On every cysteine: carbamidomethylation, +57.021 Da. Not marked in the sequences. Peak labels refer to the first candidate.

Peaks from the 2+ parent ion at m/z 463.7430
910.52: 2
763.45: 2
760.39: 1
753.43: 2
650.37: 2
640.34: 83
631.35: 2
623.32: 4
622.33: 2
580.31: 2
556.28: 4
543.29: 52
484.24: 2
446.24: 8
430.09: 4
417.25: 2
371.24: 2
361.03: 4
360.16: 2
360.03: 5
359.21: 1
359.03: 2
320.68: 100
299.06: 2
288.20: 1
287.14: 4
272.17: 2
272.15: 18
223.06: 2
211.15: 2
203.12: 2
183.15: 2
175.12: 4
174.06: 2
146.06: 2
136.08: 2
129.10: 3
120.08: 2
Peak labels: y_1 +R at 175.12; y_2 +P at 272.17; y_3 +S at 359.21; y_4 +S at 446.24; y_5 +P at 543.29; y_5(2+) at 272.15; y_6 +P at 640.34; y_6(2+) at 320.68; y_7 +I at 753.43; b_1 +[+42.0106]-M at 174.06; b_2 +I at 287.14; y_6-18 at 622.33; y_6-17 at 623.32; a_1 at 146.06; int IP-28 at 183.15; int IP at 211.15
What it could be:
1) [+42.0106]-MIPPSSPR (prob. 99%)
Chemical formula: C40H67N11O12S | Calculated monoisotopic mass: 925.4691 Da | Matched intensity: 85% | Protein's organism: Homo sapiens

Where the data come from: Organism: Homo sapiens. Digest: trypsin. For these spectra the fragmentation method was HCD.